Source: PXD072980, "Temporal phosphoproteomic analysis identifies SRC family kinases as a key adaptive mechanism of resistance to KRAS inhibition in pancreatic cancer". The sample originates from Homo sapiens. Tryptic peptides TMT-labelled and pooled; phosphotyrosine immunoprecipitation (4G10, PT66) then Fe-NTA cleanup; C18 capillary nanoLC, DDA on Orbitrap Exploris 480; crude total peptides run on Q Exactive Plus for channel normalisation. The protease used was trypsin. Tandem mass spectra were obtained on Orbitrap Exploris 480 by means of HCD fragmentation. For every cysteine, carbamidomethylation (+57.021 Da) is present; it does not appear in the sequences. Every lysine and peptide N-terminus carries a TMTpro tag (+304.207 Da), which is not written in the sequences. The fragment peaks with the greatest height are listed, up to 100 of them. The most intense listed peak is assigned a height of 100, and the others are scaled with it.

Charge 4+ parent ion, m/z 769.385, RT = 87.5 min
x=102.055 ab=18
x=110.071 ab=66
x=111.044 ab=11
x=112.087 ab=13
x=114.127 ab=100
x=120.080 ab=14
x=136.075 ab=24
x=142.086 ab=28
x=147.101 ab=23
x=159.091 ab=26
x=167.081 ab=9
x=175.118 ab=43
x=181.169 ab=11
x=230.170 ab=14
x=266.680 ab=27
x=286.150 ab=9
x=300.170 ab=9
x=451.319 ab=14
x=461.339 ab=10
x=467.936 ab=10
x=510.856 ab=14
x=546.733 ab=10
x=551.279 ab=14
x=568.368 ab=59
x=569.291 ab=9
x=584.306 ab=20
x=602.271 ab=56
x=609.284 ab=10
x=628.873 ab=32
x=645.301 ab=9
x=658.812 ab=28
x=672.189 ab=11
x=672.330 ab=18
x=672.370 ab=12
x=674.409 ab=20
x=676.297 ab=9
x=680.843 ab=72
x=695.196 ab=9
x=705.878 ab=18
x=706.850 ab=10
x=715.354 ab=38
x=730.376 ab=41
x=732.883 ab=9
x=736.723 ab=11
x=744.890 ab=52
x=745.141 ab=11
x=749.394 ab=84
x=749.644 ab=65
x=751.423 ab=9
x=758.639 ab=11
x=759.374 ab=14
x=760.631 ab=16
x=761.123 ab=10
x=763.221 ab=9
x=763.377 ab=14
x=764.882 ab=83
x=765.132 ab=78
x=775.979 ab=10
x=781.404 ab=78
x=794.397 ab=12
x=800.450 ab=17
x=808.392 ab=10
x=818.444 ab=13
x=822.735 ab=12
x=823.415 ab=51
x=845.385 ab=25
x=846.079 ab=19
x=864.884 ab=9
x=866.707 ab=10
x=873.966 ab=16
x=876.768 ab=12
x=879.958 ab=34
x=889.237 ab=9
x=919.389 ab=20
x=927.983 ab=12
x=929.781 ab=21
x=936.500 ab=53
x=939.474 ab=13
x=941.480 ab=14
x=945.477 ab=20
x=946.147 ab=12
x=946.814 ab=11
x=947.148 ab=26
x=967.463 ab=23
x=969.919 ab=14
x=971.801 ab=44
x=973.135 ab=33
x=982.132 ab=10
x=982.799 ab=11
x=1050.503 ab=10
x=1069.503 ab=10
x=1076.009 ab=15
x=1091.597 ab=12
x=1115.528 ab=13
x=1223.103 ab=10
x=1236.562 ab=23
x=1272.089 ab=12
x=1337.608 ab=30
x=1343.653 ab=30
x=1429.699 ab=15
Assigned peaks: immonium E (102.055); immonium H (110.071); immonium R-NH3 (112.087); immonium Y (136.075); immonium W (159.091); y1 (175.118); b2 2+ (266.680); int. LW (300.170); b7 2+ (602.271); b8 2+ (658.812); int. PSEY[Phospho]D (672.189); y13-NH3 2+ (672.330); y13 2+ (680.843); b9 2+ (715.354); y14 2+ (730.376); parent-H3PO4 4+ (744.890); parent-H3PO4 4+ iso1 (745.141); parent-H2O 4+ (764.882); parent-NH3 4+ (765.132); y7 (781.404); b10 2+ (808.392); y15 2+ (823.415); b20 3+ (846.079); y16 2+ (879.958); y17-NH3 2+ (927.983); b22 3+ (929.781); y17 2+ (936.500); y10 (1050.503); y19 2+ (1115.528); y22 2+ (1272.089); y13-NH3 (1343.653); b9 (1429.699)
Best match: ARPSEY[Phospho]DLLWVPGRGPDGNAHNLR [secure, 99%]
Mods: phosphorylation on Y6
Calculated mass: 3073.5208 Da
Matched intensity: 46%
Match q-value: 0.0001
Protein: Partitioning defective 3 homolog B (PARD3B, Q8TEW8)
Organism: Homo sapiens
Residues the ladder does not order: A1-R2, P3-E5, Y6-D7, P12-R14, G15-D17, G18-A20, H21-N22